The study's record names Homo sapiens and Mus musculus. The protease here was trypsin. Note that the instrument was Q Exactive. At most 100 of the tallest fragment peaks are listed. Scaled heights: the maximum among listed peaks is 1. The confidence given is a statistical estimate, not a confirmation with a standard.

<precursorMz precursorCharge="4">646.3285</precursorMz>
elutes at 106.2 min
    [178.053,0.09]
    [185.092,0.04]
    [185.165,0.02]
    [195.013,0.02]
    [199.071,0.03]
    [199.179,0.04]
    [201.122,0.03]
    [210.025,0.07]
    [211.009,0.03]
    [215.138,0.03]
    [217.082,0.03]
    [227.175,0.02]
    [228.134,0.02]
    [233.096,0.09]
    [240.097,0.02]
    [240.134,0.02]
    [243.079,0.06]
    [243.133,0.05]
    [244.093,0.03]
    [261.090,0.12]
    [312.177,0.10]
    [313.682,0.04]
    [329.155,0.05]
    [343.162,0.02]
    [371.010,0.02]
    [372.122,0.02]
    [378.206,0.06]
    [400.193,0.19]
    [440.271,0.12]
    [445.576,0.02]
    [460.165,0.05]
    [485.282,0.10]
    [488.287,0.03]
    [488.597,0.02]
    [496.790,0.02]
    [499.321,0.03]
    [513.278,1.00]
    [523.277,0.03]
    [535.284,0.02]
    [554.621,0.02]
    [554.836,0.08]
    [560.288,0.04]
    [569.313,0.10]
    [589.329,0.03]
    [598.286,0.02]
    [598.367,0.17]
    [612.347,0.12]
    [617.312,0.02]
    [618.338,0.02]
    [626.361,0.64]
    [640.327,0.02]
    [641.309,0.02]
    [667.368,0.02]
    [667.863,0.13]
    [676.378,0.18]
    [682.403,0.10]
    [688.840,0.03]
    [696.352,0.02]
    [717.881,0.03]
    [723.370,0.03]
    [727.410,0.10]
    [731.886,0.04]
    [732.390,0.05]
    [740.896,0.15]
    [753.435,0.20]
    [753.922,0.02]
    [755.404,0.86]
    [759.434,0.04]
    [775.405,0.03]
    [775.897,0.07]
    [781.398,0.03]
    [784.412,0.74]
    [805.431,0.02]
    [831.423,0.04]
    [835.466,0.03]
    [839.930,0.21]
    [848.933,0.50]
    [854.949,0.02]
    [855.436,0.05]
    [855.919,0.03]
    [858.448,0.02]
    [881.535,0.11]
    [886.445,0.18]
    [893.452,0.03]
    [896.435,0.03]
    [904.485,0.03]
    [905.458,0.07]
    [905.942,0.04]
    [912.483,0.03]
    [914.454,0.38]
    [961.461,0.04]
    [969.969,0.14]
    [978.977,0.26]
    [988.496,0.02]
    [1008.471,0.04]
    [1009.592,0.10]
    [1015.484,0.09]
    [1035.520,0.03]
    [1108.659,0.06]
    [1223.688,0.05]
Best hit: RGDALIEMESEQDVQKALEKHR 99%
Modifications: none
Elemental formula: C107H180N34O38S
Calculated mass: 2581.2918 Da
Bonds covered: 18 of 21
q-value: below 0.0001
Residues the ladder does not order: R1-D3, H21-R22
Assignments:
mz,ion
312.18,y2 +HR
440.27,y3 +K
569.31,y4 +E
682.40,y5 +L
753.44,y6 +A
881.54,y7 +K
1009.59,y8 +Q
1108.66,y9 +V
554.84,y9++
1223.69,y10 +D
612.35,y10++
676.38,y11++ +Q
740.90,y12++ +E
784.41,y13++ +S
523.28,y13+++
848.93,y14++ +E
914.45,y15++ +M
978.98,y16++ +E
1035.52,y17++ +I
329.16,b3 +RGD
400.19,b4 +A
513.28,b5 +L
626.36,b6 +I
313.68,b6++
755.40,b7 +E
378.21,b7++
886.45,b8 +M
1015.48,b9 +E
496.79,y8-NH3++
667.37,y11-H2O++
667.86,y11-NH3++
731.89,y12-H2O++
732.39,y12-NH3++
775.41,y13-H2O++
775.90,y13-NH3++
839.93,y14-H2O++
905.46,y15-H2O++
905.94,y15-NH3++
969.97,y16-H2O++
485.28,a5
598.37,a6
727.41,a7
858.45,a8
199.07,int ES-H2O
199.18,int LI-CO
215.14,int IE-CO
217.08,int ES
227.18,int LI
228.13,int VQ
233.10,int EM-CO
243.08,int EM-H2O
243.13,int IE
244.09,int QD
261.09,int EM
343.16,int QDV
460.17,int SEQD